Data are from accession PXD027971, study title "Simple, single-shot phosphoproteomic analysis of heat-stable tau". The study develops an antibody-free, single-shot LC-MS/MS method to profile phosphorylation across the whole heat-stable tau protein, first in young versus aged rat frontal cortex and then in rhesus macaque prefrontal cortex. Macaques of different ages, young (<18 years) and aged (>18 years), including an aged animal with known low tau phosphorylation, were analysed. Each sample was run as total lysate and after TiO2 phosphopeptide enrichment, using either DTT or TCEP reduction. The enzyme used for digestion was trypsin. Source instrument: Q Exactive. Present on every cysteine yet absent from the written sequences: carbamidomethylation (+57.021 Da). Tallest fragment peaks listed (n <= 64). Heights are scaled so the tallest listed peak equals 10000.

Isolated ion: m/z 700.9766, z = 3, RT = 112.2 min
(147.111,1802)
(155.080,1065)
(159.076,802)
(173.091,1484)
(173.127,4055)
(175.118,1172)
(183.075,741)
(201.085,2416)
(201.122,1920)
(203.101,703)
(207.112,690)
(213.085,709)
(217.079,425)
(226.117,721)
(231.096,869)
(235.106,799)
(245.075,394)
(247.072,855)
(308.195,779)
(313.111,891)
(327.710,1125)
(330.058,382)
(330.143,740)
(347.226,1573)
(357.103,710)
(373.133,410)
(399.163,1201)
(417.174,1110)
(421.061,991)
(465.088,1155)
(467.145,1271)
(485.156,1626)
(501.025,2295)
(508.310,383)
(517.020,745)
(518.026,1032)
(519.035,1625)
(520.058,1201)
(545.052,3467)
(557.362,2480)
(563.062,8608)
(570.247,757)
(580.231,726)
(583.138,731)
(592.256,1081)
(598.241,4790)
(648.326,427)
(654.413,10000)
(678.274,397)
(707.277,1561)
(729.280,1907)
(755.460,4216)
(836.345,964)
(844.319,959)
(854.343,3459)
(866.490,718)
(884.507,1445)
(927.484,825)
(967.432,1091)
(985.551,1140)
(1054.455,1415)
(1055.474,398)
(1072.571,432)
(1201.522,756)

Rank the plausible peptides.
#1 AGS(ph)DGDIMDSSTETPPISIK: confident

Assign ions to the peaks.
147.111	y1
308.195	int PPI
313.111	b4-98
327.710	y6^2
347.226	y3
485.156	b6-98
508.310	int PPISI
557.362	y5
583.138	b6
598.241	b7-98
654.413	y6
729.280	b8-98
755.460	y7
866.490	y8-18
884.507	y8
985.551	y9
1072.571	y10

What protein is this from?
Capping protein regulator and myosin 1 linker 2 (Carmil2, A0A8I6AF10, Rattus norvegicus), residues 1204 to 1223 (shared; other genes: 1).

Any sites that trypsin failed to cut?
None were missed.

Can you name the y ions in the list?
y1, y3, y5, y6, y7, y8, y9 and y10.